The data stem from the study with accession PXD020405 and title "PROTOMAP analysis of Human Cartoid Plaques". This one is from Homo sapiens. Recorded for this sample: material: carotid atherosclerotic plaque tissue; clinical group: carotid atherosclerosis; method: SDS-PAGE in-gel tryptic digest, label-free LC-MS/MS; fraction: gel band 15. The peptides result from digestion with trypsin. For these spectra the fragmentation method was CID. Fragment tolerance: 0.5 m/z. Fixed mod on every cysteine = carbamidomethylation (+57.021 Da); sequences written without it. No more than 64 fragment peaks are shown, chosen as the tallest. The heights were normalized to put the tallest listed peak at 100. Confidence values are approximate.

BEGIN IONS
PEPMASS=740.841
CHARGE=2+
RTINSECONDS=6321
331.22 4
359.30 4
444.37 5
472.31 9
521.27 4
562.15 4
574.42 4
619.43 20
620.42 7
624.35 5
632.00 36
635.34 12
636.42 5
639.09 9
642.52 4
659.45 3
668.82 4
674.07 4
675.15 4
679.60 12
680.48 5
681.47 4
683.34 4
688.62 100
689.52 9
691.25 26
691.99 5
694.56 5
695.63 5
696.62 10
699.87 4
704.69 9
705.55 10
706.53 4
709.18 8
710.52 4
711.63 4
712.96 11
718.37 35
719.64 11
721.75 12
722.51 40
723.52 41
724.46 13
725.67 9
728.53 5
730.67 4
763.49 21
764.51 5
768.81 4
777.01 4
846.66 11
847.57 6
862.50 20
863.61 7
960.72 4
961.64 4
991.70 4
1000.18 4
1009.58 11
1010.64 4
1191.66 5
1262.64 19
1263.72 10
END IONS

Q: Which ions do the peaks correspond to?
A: a3 (331.22) | b3 (359.30) | a4 (444.37) | b4 (472.31) | y5 (521.27) | b5 (619.43) | b5+i (620.42) | y6 (635.34) | y6+i (636.42) | b6 (718.37) | y7 (763.49) | y7+i (764.51) | y8 (862.50) | y8+i (863.61) | y9 (1009.58) | y9+i (1010.64) | b10 (1191.66) | b11 (1262.64) | b11+i (1263.72)

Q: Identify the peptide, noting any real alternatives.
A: DQDLFVQNCAALS - very strong

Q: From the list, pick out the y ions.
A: y5, y6, y7, y8 and y9.

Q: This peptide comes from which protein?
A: Microfibril-associated glycoprotein 4 (MFAP4, P55083), residues 191 to 203.